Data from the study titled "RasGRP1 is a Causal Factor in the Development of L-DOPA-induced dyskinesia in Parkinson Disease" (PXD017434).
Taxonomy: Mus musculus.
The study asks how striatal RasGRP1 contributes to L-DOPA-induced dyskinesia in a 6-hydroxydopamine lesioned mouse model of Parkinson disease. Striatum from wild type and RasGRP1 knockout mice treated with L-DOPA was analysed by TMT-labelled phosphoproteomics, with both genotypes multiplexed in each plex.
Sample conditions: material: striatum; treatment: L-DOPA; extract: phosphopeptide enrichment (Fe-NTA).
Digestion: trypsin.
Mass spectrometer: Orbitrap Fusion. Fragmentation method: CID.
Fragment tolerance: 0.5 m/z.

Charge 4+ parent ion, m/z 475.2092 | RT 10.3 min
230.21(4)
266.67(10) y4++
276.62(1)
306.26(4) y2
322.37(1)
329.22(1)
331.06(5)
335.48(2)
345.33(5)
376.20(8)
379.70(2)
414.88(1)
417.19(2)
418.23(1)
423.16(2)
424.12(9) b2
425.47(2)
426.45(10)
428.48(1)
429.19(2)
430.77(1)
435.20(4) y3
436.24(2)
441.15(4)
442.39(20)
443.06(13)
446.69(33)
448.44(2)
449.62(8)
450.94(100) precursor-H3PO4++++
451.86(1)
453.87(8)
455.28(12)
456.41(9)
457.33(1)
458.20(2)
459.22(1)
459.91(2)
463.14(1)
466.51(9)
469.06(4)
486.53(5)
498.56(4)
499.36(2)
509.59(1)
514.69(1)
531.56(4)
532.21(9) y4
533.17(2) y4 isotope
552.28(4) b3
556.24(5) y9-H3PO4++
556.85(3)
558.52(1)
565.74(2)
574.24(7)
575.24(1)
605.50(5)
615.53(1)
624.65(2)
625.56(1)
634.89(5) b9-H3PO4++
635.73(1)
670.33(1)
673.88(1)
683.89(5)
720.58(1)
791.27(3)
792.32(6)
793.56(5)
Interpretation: [TMT6plex]-GHQHS[Phospho]VC[Carbamidomethyl]NHPEMR, probability 99%
PTMs: a TMT 6/10/11-plex tag on the N-terminus, phosphorylation on S5 and carbamidomethylation on C7 | Precursor error: +0.1 ppm | Share of listed intensity explained: 38% | Precursor neutral mass: 1896.808 Da | Residues the ladder does not order: G1-H2, H4-H9, M12-R13